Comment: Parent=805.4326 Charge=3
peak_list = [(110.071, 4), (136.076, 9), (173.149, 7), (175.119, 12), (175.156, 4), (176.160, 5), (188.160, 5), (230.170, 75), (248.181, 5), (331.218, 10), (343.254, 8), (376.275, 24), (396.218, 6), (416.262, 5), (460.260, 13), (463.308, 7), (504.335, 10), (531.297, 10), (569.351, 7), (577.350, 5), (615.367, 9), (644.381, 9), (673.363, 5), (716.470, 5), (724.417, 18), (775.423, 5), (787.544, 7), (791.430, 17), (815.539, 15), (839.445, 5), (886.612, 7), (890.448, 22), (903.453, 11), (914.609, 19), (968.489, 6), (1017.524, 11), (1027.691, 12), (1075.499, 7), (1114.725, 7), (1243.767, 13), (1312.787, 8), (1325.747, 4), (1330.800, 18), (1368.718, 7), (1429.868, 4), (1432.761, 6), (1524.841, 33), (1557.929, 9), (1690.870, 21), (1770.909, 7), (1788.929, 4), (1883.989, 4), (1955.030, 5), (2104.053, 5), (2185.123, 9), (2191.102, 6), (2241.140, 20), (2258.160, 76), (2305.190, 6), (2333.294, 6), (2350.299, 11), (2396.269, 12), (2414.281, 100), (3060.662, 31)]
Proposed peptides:
* [+229.1629]-TEALMDAQK[+229.1629]EDFNSK[+229.1629] (very high)
Modified residues: a TMT 6/10/11-plex tag on the N-terminus, a TMT 6/10/11-plex tag on K9 and a TMT 6/10/11-plex tag on K15 | Calculated mass: 2413.2768 Da | Mass error: -0.3 ppm | Share of listed intensity explained: 46% | Cleavages seen: 13 of 14 | Species: Homo sapiens | Measured neutral mass: 2413.276 Da | Stretches of unproven order: A7-Q8
Peak annotations:
mz,ion
230.17,tag ion
331.22,b1
376.28,y1
460.26,b2
463.31,y2
531.30,b3
577.35,y3
615.37,internal-QK[+229.1629]E
644.38,b4
724.42,y4
775.42,b5
839.45,y5
890.45,b6
968.49,y6
1325.75,y7
1524.84,y9
1690.87,b11
1770.91,y11
1883.99,y12
1955.03,y13
2414.28,precursor

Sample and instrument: Source species: Homo sapiens. enzyme=trypsin. Source instrument: Q Exactive HF-X. Note that fragments of known charge are reported as if singly charged.